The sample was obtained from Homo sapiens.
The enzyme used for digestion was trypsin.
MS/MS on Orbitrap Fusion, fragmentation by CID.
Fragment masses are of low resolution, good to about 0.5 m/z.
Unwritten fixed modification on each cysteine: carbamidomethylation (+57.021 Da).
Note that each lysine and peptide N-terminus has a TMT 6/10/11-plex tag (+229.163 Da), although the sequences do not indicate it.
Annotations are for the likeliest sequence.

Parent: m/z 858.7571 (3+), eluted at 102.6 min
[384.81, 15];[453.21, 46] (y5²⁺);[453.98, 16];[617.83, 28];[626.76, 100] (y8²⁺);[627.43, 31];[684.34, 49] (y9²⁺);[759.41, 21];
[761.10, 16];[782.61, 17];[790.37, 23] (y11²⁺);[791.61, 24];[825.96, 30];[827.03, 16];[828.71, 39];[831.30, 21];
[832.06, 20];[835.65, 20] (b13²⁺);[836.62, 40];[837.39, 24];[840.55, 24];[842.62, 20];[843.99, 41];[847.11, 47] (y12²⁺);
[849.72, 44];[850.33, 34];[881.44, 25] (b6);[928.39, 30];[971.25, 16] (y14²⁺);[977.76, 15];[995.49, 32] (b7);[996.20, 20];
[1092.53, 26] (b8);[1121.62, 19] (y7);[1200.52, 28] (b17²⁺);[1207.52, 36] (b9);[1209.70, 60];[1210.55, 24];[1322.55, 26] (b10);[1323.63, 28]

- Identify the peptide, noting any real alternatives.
  SQSTTFNPDDMSEPEFKR (0.99)

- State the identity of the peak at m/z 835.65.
  The peak at m/z 835.65 is b13²⁺: the first 13 residues (SQSTTFNPDDMSE), charge 2+.

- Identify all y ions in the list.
  y5, y7, y8, y9, y11, y12 and y14.

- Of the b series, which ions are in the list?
  b6, b7, b8, b9, b10, b13 and b17.

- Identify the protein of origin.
  Liprin-beta-1 (PPFIBP1, Q86W92), residues 599 to 616.